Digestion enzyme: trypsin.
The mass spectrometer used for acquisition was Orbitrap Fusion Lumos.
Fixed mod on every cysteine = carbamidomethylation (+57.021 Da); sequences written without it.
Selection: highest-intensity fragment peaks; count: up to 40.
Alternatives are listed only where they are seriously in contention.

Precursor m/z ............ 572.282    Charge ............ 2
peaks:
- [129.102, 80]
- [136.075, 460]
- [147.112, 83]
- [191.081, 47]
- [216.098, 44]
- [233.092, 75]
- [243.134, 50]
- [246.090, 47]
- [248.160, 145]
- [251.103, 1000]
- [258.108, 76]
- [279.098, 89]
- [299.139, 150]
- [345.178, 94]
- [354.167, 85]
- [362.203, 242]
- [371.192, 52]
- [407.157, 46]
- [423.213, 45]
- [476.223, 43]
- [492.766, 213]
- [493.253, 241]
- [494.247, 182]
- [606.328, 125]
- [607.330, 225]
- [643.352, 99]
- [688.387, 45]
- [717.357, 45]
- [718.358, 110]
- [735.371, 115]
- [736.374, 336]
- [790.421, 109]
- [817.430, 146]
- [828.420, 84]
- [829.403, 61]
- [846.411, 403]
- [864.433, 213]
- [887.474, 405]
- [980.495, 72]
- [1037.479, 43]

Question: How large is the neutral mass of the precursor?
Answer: A neutral mass of 1142.549 Da follows from (m/z − 1.00728) × 2.

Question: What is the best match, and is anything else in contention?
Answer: YYEELEAVK
Match probability: 0.99
Lower-ranked matches: n/a

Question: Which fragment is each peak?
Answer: 129.102 (y(1)-18) | 136.075 (imm(Y)) | 147.112 (y(1)) | 299.139 (a(2)) | 688.387 (y(6)) | 817.430 (y(7)) | 980.495 (y(8))
Probably mixed in: DYQELMNTK (2+), giving 248.160 (y(2)) | 279.098 (b(2)) | 362.203 (y(3)) | 407.157 (b(3)) | 606.328 (y(5)) | 735.371 (y(6))